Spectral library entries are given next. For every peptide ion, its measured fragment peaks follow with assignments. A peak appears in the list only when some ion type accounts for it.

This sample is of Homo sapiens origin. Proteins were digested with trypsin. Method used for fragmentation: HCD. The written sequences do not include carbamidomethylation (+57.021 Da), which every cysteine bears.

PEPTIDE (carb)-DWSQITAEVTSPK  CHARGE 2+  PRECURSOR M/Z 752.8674
(101.071, 9) <immonium Q>,
(102.056, 7) <immonium E>,
(129.102, 23) <y1-H2O>,
(130.087, 11) <y1-NH3>,
(147.113, 23) <y1>,
(159.092, 100) <immonium W>,
(173.129, 7) <int(VT-CO)>,
(201.124, 14) <int(VT)>,
(216.098, 10) <int(SQ)>,
(229.119, 6) <int(EV)>,
(242.149, 7) <int(QI)>,
(244.166, 31) <y2>,
(274.119, 15) <int(WS)>,
(327.109, 12) <b2-H2O>,
(331.198, 27) <y3>,
(345.119, 30) <b2>,
(402.177, 11) <int(WSQ)>,
(414.141, 19) <b3-H2O>,
(432.152, 23) <b3>,
(432.245, 13) <y4>,
(531.314, 9) <y5>,
(542.199, 10) <b4-H2O>,
(560.211, 8) <b4>,
(660.354, 13) <y6>,
(673.293, 9) <b5>,
(731.393, 23) <y7>,
(832.441, 80) <y8>,
(945.526, 48) <y9>,
(1056.556, 7) <y10-NH3>,
(1073.585, 17) <y10>,
(1160.619, 20) <y11>
Reliability: confident

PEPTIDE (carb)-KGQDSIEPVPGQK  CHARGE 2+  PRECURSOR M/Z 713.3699
(127.086, 9) <int(PG-CO)>,
(129.102, 32) <y1-H2O>,
(130.086, 5) <y1-NH3>,
(147.112, 10) <y1>,
(155.081, 17) <int(PG)>,
(172.108, 4) <b1>,
(257.160, 4) <y2-H2O>,
(258.144, 7) <y2-NH3>,
(275.171, 5) <y2>,
(283.139, 15) <int(PGQ)>,
(332.192, 11) <y3>,
(340.161, 4) <b3-NH3>,
(411.234, 4) <y4-H2O>,
(412.217, 9) <y4-NH3>,
(429.244, 100) <y4>,
(455.184, 5) <b4-NH3>,
(472.213, 4) <b4>,
(528.314, 4) <y5>,
(625.365, 21) <y6>,
(704.855, 10) <p-NH3++>,
(736.396, 6) <y7-H2O>,
(754.410, 7) <y7>,
(784.341, 4) <b7-NH3>,
(801.371, 5) <b7>,
(954.525, 7) <y9>,
(980.462, 6) <b9-NH3>,
(1069.551, 6) <y10>,
(1254.627, 11) <y12>
Reliability: confident

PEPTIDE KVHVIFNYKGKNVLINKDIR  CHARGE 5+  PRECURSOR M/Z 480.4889
(110.071, 35) <immonium H>,
(120.081, 67) <immonium F>,
(136.076, 35) <immonium Y>,
(175.119, 20) <y1>,
(185.165, 26) <int(VI-CO)>,
(186.124, 7) <int(KG)>,
(209.140, 8) <int(VH-CO)>,
(213.160, 8) <int(VI)>,
(237.135, 20) <int(VH)>,
(262.118, 12) <int(FN)>,
(280.165, 11) <b7+++>,
(288.203, 100) <y2>,
(347.220, 7) <b3-H2O>,
(348.202, 22) <b3-NH3>,
(365.231, 18) <b3>,
(403.229, 17) <y3>,
(447.272, 16) <b4-NH3>,
(464.301, 10) <b4>,
(531.323, 8) <y4>,
(608.007, 40) <y15+++>,
(635.384, 9) <y11++>,
(645.367, 30) <y5>,
(758.453, 17) <y6>,
(871.531, 6) <y7>
Reliability: confident

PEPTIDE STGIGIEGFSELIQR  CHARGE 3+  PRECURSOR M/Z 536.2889
(101.071, 9) <immonium Q>,
(102.055, 19) <immonium E>,
(120.081, 100) <immonium F>,
(143.118, 37) <int(GI-CO)>,
(158.092, 5) <y1-NH3>,
(161.092, 14) <a2>,
(171.076, 14) <b2-H2O>,
(171.112, 18) <int(GI)>,
(175.119, 41) <y1>,
(187.071, 6) <int(EG)>,
(189.086, 20) <b2>,
(199.071, 5) <int(SE-H2O)>,
(215.138, 9) <int(IE-CO)>,
(217.081, 14) <int(SE)>,
(228.098, 18) <b3-H2O>,
(228.133, 12) <int(GIG)>,
(242.149, 11) <int(IQ)>,
(243.131, 5) <int(IE)>,
(246.107, 6) <b3>,
(286.151, 13) <y2-NH3>,
(300.153, 5) <int(GIE)>,
(303.177, 27) <y2>,
(330.165, 8) <int(SEL)>,
(355.234, 6) <int(LIQ)>,
(398.201, 7) <b5-H2O>,
(416.212, 6) <b5>,
(416.261, 42) <y3>,
(529.347, 41) <y4>,
(587.309, 10) <y10-H2O++>,
(658.388, 23) <y5>,
(727.408, 6) <y6-H2O>,
(745.418, 45) <y6>,
(949.508, 14) <y8>,
(1078.549, 8) <y9>
Reliability: confident

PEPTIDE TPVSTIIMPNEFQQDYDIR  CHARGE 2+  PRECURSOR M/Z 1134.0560
(120.080, 3) <immonium F>,
(169.133, 5) <int(PV-CO)>,
(171.112, 3) <a2>,
(175.118, 9) <y1>,
(197.129, 2) <int(PV)>,
(199.107, 5) <b2>,
(284.159, 6) <int(PVS)>,
(288.202, 32) <y2>,
(298.175, 15) <b3>,
(302.170, 3) <int(STI)>,
(367.196, 12) <b4-H2O>,
(385.206, 14) <b4>,
(468.245, 28) <b5-H2O>,
(486.252, 11) <b5>,
(566.291, 9) <y4>,
(571.341, 11) <a6>,
(581.330, 23) <b6-H2O>,
(599.342, 22) <b6>,
(611.370, 5) <int(PVSTII)>,
(694.413, 4) <b7-H2O>,
(712.423, 20) <b7>,
(712.827, 4) <y11++>,
(843.457, 4) <b8>,
(1084.504, 5) <y8>,
(1407.602, 4) <y11-NH3>,
(1424.636, 100) <y11>,
(1555.677, 60) <y12>,
(1668.771, 47) <y13>,
(1781.842, 18) <y14>,
(1882.874, 5) <y15>,
(1969.908, 9) <y16>
Reliability: confident